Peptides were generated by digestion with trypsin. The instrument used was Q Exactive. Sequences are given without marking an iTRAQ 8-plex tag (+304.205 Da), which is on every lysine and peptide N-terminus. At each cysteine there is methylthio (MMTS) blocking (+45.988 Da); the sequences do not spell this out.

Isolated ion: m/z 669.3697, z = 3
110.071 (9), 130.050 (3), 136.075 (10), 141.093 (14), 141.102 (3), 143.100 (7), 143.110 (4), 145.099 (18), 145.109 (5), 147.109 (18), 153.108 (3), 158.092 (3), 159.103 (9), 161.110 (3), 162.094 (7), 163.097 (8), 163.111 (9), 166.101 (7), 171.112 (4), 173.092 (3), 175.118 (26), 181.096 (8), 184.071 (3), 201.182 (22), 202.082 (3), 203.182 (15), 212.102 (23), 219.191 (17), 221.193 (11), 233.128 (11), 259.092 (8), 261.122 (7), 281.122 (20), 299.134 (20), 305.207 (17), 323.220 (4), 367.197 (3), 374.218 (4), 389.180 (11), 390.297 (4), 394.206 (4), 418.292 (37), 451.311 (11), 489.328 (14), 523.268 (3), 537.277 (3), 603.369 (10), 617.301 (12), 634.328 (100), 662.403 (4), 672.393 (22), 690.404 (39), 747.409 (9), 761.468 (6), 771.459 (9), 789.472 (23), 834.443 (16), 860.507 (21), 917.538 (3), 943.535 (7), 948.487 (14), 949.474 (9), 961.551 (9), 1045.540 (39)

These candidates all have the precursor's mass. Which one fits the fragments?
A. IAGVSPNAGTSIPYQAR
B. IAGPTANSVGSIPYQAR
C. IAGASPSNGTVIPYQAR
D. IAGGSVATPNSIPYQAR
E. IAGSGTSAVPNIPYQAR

Answer: D
Count the b and y ions that match: 9 for A, 8 for B, 7 for C, 16 for D and 8 for E.

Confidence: 99%
What each peak is: [(136.075, "imm(Y)"), (158.092, "y(1)-NH3"), (171.112, "VA internal"), (173.092, "AT internal"), (175.118, "y(1)"), (184.071, "NS-H2O internal"), (202.082, "NS internal"), (212.102, "PN internal"), (233.128, "PY-CO internal"), (261.122, "PY internal"), (281.122, "PNS-H2O internal"), (299.134, "PNS internal"), (374.218, "y(3)"), (389.180, "PYQ internal"), (390.297, "a(1)"), (418.292, "b(1)"), (489.328, "b(2)"), (523.268, "y(9)(2+)"), (537.277, "y(4)"), (603.369, "b(4)"), (617.301, "y(5)-NH3"), (634.328, "y(5)"), (672.393, "b(5)-H2O"), (690.404, "b(5)"), (747.409, "y(6)"), (771.459, "b(6)-H2O"), (789.472, "b(6)"), (834.443, "y(7)"), (860.507, "b(7)"), (943.535, "b(8)-H2O"), (948.487, "y(8)"), (961.551, "b(8)"), (1045.540, "y(9)")]